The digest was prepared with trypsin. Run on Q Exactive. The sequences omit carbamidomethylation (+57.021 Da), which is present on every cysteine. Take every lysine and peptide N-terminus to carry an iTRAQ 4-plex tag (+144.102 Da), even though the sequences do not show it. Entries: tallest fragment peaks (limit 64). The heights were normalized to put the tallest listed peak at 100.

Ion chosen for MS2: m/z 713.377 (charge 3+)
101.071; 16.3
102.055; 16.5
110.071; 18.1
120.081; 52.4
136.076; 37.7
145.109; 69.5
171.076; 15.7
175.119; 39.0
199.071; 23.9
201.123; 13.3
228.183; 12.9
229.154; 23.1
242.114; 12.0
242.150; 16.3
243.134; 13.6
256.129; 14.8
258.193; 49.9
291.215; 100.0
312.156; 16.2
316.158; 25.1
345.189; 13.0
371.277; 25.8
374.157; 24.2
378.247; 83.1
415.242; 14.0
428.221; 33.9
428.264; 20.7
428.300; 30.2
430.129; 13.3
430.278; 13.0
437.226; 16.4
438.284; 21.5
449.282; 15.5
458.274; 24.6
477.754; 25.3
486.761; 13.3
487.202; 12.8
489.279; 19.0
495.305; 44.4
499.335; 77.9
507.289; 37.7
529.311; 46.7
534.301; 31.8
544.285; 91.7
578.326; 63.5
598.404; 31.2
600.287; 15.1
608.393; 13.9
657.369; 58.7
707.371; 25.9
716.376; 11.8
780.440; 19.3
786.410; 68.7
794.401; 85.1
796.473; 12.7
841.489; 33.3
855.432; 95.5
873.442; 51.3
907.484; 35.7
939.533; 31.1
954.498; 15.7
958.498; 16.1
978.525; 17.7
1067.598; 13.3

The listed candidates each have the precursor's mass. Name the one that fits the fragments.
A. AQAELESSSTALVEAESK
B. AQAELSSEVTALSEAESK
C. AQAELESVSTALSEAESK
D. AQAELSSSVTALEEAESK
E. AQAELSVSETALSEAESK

Candidate C: AQAELESVSTALSEAESK.

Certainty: strong
Matched peaks: 291.215 y1 +K; 378.247 y2 +S; 507.289 y3 +E; 578.326 y4 +A; 707.371 y5 +E; 794.401 y6 +S; 907.484 y7 +L; 978.525 y8 +A; 415.242 b3 +AQA; 544.285 b4 +E; 657.369 b5 +L; 786.410 b6 +E; 873.442 b7 +S; 489.279 y3-H2O; 855.432 b7-H2O; 954.498 b8-H2O; 201.123 internal LS; 243.134 internal EL; 101.071 Imm-Q; 102.055 Imm-E; 145.109 whole tag